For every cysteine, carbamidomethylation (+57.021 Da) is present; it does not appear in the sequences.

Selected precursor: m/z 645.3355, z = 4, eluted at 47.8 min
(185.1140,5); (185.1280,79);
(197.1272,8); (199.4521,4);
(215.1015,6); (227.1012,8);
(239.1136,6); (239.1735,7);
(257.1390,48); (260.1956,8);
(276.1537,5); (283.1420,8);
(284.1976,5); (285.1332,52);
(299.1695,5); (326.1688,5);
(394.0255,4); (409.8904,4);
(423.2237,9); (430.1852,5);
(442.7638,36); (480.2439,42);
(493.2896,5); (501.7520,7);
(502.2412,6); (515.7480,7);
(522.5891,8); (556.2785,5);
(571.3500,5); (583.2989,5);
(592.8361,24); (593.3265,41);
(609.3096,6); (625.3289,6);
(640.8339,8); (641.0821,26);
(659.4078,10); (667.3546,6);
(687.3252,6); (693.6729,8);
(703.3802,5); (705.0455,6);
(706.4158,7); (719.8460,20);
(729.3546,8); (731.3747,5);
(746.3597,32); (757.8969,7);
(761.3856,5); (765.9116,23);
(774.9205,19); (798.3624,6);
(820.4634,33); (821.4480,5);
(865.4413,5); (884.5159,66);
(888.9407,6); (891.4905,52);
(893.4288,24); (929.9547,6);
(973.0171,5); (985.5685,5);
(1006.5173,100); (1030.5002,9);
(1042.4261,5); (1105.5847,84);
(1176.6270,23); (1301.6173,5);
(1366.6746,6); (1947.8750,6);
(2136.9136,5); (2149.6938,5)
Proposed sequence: HFYGLQFHPEVTHTPQGTQLLK - 90%
Theoretical neutral mass: 2577.3128 Da; Matched intensity: 46%; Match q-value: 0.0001; Source protein: GMP synthase [glutamine-hydrolyzing] (TGGT1_230450, S7WIM0); Taxon: Toxoplasma gondii; Precursor neutral mass: 2577.313 Da; Order not fixed by the main ion series: H1-F2, Y3-Q6, P9-H13, P15-Q16, G17-L20, L21-K22
Assigned peaks: 260.1956 (y2), 659.4078 (y6), 884.5159 (y8), 442.7638 (y8(2+)), 985.5685 (y9), 493.2896 (y9(2+)), 774.9205 (y14(2+)), 285.1332 (b2), 746.3597 (b6), 893.4288 (b7), 1030.5002 (b8), 515.7480 (b8(2+)), 1105.5847 (y10-NH3), 765.9116 (y14-H2O(2+)), 430.1852 (b3-H2O), 719.8460 (b12-H2O(2+)), 257.1390 (a2), 640.8339 (prec-H2O(4+)), 641.0821 (prec-NH3(4+)), 227.1012 (PE internal), 239.1136 (TH internal), 283.1420 (PQG internal), 299.1695 (GLQ internal), 326.1688 (PEV internal), 625.3289 (PQGTQL internal)

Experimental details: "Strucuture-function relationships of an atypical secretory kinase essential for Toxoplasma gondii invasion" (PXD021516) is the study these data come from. Biological source: Toxoplasma gondii GT1. The digestion used trypsin. Acquired on Q Exactive Plus.